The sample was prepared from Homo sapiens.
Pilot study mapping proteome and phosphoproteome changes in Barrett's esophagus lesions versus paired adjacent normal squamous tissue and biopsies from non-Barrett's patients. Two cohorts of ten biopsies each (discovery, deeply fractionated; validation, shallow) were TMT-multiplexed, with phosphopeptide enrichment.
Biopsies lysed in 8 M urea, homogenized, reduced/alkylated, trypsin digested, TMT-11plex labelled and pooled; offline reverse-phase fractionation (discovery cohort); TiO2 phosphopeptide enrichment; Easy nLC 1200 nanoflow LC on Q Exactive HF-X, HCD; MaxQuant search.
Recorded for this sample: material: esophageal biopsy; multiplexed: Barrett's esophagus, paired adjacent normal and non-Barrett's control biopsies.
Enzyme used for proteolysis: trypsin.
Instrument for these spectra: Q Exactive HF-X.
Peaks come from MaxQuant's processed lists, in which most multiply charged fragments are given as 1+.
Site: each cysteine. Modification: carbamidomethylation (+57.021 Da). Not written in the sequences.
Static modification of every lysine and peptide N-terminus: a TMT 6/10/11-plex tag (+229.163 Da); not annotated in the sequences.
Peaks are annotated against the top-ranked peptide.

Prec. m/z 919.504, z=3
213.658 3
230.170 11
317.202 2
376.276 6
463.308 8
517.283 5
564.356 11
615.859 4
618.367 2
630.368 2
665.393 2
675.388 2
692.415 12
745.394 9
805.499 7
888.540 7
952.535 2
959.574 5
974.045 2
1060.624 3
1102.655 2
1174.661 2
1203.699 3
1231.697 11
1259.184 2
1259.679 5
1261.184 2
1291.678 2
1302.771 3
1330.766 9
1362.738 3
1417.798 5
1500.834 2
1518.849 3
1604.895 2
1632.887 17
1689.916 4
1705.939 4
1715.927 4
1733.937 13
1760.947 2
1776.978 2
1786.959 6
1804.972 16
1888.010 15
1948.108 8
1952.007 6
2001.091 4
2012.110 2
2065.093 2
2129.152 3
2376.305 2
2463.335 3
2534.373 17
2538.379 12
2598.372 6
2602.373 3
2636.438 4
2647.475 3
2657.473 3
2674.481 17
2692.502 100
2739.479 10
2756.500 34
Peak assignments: 376.276 [y1], 463.308 [y2], 564.356 [y3], 692.415 [y4], 805.499 [y5], 952.535 [y6], 2012.110 [y14], 317.202 [b1], 517.283 [b3], 630.368 [b4], 745.394 [b5], 1102.655 [b6], 1231.697 [b7], 1330.766 [b8], 1417.798 [b9], 1518.849 [b10], 1632.887 [b11], 1733.937 [b12], 1804.972 [b13], 1952.007 [b14], 2065.093 [b15], 675.388 [y4-NH3], 888.540 [y6-CH4SO], 959.574 [y7-CH4SO], 1060.624 [y8-CH4SO], 1174.661 [y9-CH4SO], 1362.738 [y11-CH4SO], 1948.108 [y14-CH4SO], 2376.305 [y18-CH4SO], 1500.834 [b10-H2O], 1715.927 [b12-H2O], 1786.959 [b13-H2O], 1888.010 [b14-CH4SO], 2001.091 [b15-CH4SO], 2129.152 [b16-CH4SO], 1203.699 [a7], 1302.771 [a8], 1604.895 [a11], 1705.939 [a12], 1776.978 [a13], 2756.500 [p], 230.170 [cleaved tag]
Matches:
#1 SAELN[+0.9840]KEVSTNTAM[+15.9949]IQTSK 99%
PTMs: deamidation on N5 and oxidation on M14 | Calculated monoisotopic mass: 2755.4882 Da | Matched intensity: 57% | Source protein: Keratin, type I cytoskeletal 13 (KRT13, P13646) | Position in protein: 300-318